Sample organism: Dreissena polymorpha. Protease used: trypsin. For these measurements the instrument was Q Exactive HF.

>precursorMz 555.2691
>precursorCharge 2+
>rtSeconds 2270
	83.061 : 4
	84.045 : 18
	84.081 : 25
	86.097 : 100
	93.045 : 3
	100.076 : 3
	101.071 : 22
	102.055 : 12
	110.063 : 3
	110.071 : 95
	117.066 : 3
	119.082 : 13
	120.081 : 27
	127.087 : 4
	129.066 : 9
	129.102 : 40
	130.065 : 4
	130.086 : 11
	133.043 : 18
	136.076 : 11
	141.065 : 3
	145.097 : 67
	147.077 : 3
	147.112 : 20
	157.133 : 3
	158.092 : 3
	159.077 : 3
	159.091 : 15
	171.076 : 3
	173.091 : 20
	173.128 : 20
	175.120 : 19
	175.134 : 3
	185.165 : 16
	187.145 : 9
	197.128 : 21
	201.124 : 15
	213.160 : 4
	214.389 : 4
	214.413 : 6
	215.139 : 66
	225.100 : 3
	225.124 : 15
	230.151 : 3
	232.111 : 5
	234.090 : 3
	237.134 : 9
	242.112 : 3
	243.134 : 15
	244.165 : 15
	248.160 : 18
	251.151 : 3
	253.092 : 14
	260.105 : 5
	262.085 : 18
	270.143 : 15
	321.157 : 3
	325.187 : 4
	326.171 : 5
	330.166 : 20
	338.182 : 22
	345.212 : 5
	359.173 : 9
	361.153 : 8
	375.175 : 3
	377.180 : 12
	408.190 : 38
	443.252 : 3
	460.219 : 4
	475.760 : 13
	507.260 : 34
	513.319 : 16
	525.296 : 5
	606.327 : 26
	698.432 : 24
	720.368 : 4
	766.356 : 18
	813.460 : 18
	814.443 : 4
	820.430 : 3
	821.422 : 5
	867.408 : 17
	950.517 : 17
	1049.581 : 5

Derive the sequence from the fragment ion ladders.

Neutral mass 1108.524 Da (precursor m/z 555.2691, 2+).

y ladder as read from the C-terminus, with water plus a proton (19.018) as the base:
y1 147.112: +128.094 = K
y2 248.160: +101.048 = T
y3 408.190: +160.030 = C(+57.02)
y4 507.260: +99.070 = V
y5 606.327: +99.067 = V
y6 766.356: +160.029 = C(+57.02)
y7 867.408: +101.052 = T
Last y ion to whole peptide (MH+): 242.12 = a mass that would fit E + L/I, or K + N

Together the steps give [gap 242.12]TC[Carbamidomethyl]VVC[Carbamidomethyl]TK, with each open stretch written as its mass.

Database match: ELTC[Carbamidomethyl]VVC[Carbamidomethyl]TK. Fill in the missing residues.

EL accounts for the 242.12 gap (calc. 242.127).
Calculated mass 1108.526 Da; observed 1108.524 Da.

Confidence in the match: 0.99
Interpreted peaks: 84.045 [immonium E-H2O], 84.081 [immonium K-NH3], 86.097 [immonium L/I], 102.055 [a(1)], 129.102 [y(1)-H2O], 130.086 [y(1)-NH3], 133.043 [immonium C(cam)], 147.112 [y(1)], 215.139 [a(2)], 225.124 [b(2)-H2O], 230.151 [y(2)-H2O], 243.134 [b(2)], 248.160 [y(2)], 326.171 [b(3)-H2O], 359.173 [int. C[Carbamidomethyl]VV], 361.153 [int. TC[Carbamidomethyl]V], 408.190 [y(3)], 460.219 [int. TC[Carbamidomethyl]VV], 507.260 [y(4)], 606.327 [y(5)], 766.356 [y(6)], 867.408 [y(7)]